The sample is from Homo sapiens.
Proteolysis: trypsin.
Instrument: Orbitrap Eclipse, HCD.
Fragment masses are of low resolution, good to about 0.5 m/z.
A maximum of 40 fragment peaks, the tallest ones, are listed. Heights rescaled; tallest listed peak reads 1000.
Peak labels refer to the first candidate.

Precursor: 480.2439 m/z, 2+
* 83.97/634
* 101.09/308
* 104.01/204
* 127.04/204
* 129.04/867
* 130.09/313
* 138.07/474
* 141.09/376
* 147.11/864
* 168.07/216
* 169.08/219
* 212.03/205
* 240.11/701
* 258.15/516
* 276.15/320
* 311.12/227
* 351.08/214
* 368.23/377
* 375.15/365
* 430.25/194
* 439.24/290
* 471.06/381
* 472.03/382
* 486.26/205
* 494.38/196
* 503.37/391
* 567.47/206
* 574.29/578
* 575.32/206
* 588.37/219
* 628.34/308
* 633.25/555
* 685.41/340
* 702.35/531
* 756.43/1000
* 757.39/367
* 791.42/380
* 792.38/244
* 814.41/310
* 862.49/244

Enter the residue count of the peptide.
The peptide is 8 residues long.

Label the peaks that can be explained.
y1-H2O at 129.04, y1 at 147.11, b2-H2O at 240.11, b2 at 258.15, y2 at 276.15, b3-H2O at 368.23, y3 at 375.15, b4-H2O at 439.24, parent-H2O(2+) at 471.06, y4-NH3 at 486.26, y4 at 503.37, y5 at 574.29, y5 iso1 at 575.32, y6 at 702.35

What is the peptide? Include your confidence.
EQQAQVEK, 99%

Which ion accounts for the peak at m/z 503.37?
The annotation at m/z 503.37 is y4, which stands for the last 4 residues (QVEK), charge 1+.

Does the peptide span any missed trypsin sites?
Missed sites: 0.